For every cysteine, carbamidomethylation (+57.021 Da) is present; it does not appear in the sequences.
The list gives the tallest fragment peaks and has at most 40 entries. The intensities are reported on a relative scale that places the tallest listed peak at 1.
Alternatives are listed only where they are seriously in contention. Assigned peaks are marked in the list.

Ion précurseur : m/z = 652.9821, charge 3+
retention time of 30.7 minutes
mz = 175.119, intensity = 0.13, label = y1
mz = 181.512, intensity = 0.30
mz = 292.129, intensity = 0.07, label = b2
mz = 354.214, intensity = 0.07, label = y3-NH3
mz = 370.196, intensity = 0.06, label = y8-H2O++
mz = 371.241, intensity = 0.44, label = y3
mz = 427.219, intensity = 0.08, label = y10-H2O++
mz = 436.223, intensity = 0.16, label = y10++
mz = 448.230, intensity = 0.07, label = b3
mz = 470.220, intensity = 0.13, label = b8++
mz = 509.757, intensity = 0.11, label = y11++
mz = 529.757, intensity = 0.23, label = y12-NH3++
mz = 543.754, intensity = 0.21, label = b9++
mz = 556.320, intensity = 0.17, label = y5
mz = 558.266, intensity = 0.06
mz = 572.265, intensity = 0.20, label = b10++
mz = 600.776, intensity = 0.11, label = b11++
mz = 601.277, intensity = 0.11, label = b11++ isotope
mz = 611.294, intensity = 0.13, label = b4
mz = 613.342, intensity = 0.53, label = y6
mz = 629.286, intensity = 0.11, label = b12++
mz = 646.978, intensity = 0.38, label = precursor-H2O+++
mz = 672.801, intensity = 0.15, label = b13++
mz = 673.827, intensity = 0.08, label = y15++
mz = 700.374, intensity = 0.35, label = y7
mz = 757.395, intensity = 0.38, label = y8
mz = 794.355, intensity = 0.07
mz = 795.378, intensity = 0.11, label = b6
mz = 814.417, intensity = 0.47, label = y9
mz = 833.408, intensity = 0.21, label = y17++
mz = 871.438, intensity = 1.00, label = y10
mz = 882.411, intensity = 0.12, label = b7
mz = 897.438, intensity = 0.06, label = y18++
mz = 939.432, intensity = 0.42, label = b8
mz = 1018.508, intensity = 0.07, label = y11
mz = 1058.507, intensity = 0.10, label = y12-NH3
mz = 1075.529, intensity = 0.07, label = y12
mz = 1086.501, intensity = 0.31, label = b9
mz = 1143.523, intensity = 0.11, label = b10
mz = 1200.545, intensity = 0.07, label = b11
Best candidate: YQRYPSSGFGGGSGGQPVR [secure]
Formula: C85H125N27O27 | Calculated monoisotopic mass: 1955.9238 Da | Error: +0.3 ppm | Matched intensity: 94% | Cleavages seen: 15 of 18 | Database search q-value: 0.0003 | From protein: guanylate cyclase (CHLRE_16g649050v5, A0A2K3CSP9) | Residues whose order the peaks leave open: P5-S6, G15-Q16, P17-V18

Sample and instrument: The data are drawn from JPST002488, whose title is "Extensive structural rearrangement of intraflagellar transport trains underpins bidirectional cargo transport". Origin (species): Chlamydomonas reinhardtii. Deciliated cilia cross-linked in situ with 1 mM DSSO, acetone precipitated, reduced, alkylated, digested with trypsin/LysC, C18 desalted, fractionated by Superdex 30 size exclusion chromatography; Orbitrap Eclipse LC-MS with FAIMS at several compensation voltages. Sample details: strain: CC-4422 (dhc1b-3, mt+); genotype: dhc1b-3 temperature-sensitive dynein-2 heavy chain mutant; material: cilia; treatment: 34 °C for 10 hours, in situ DSSO cross-linking; medium: Tris-acetate-phosphate (TAP); extract: DSSO cross-linked peptides, size exclusion chromatography fraction; fraction: SEC B12. Digestion: trypsin. Note that the instrument was Orbitrap Eclipse.